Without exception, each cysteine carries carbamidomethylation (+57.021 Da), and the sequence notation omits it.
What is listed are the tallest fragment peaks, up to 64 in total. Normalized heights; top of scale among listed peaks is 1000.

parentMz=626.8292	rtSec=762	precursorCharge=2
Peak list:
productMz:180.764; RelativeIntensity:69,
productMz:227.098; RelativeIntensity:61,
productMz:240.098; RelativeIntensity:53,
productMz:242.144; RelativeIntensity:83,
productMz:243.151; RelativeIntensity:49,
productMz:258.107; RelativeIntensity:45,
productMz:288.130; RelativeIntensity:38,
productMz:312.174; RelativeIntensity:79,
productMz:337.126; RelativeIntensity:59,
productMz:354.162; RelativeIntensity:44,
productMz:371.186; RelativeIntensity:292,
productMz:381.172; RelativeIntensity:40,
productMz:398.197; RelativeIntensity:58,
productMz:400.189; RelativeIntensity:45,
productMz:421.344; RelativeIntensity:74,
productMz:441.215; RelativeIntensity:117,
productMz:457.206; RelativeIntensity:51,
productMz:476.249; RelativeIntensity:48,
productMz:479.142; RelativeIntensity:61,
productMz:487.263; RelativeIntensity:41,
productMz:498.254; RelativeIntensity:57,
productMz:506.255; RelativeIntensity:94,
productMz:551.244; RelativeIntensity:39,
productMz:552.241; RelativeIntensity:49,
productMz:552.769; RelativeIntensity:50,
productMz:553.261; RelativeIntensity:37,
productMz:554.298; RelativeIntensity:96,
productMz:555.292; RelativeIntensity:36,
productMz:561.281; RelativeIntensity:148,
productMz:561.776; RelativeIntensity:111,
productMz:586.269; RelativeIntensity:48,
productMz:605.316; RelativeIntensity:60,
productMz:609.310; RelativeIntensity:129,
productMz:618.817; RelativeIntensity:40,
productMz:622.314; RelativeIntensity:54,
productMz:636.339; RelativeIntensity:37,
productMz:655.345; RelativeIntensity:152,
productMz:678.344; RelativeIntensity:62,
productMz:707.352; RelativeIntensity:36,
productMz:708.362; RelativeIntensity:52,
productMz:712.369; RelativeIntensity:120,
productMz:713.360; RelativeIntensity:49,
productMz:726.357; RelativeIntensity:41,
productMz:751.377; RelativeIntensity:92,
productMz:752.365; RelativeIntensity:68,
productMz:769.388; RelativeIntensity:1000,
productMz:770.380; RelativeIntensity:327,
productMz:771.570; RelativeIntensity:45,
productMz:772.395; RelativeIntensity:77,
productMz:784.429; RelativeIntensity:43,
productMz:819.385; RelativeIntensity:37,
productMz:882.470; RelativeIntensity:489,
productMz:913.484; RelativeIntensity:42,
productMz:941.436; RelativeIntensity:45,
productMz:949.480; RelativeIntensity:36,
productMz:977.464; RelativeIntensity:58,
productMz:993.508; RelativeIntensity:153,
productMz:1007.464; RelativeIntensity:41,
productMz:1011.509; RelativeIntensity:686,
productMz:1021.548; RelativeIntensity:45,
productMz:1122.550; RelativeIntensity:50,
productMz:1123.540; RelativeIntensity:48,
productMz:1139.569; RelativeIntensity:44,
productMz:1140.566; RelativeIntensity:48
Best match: LQELGGTLEHR, probability 99%
Chemical formula: C53H89N17O18
Precursor mass error: -10.6 ppm
Share of listed intensity explained: 62%
Bonds covered: 9 of 10
Measured neutral mass: 1251.644 Da
Annotated peaks: 312.174 is y2; 441.215 is y3; 554.298 is y4; 655.345 is y5; 712.369 is y6; 769.388 is y7; 882.470 is y8; 1011.509 is y9; 506.255 is y9++; 1139.569 is y10; 242.144 is b2; 371.186 is b3; 751.377 is y7-H2O; 752.365 is y7-NH3; 993.508 is y9-H2O; 1122.550 is y10-NH3; 561.281 is y10-H2O++; 561.776 is y10-NH3++; 354.162 is b3-NH3; 258.107 is internal-QE; 1140.566 is y10 isotope

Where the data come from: Recorded for this sample: organism: Macaca fascicularis; material: sperm. Cleavage enzyme: trypsin. Run on timsTOF Pro.